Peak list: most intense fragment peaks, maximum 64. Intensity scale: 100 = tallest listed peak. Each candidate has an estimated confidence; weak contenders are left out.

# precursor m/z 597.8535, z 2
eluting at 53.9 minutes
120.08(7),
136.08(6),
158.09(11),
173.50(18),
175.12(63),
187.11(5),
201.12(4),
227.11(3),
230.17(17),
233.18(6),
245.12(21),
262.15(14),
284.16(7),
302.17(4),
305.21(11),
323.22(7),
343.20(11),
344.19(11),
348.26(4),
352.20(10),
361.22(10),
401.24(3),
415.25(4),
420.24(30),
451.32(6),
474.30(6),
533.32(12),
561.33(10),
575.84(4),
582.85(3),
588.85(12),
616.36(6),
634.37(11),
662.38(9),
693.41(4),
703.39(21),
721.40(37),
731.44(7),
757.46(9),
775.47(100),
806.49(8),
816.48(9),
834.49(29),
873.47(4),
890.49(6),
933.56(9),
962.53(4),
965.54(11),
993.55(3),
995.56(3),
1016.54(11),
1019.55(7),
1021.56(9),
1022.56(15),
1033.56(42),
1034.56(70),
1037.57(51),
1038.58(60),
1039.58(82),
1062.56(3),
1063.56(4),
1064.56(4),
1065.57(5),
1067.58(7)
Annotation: y1 +R 175.12, y2 +S 262.15, y3 +V 361.22, y4 +L 474.30, y5 +S 561.33, y6 +T 662.38, y7 +L 775.47, b1 +(+304.21)-D 420.24, b2 +L 533.32, b3 +T 634.37, b4 +S 721.40, b5 +L 834.49, b6 +V 933.56, y1-17 158.09, y2-17 245.12, y3-17 344.19, y7-18 757.46, b3-18 616.36, b4-18 703.39, b5-18 816.48, a4 693.41, a5 806.49, precursor-18^2 588.85, VS internal 187.11, SL internal 201.12, LTS-18 internal 284.16, LTS internal 302.17, TSLV internal 401.24, LTSL internal 415.25, whole tag 305.21
Rank 1: (+304.21)-DLTSLVSR
Match probability: 99%
Theoretical neutral mass: 1193.6940 Da
Intensity explained: 49%
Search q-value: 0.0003
Order not fixed by the main ion series: none

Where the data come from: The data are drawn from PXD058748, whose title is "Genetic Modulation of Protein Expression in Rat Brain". Sampled organism(s): Rattus norvegicus. Experimental condition: material: whole brain. Protease used: trypsin. Fragmentation was carried out by HCD, with Orbitrap Fusion as the instrument.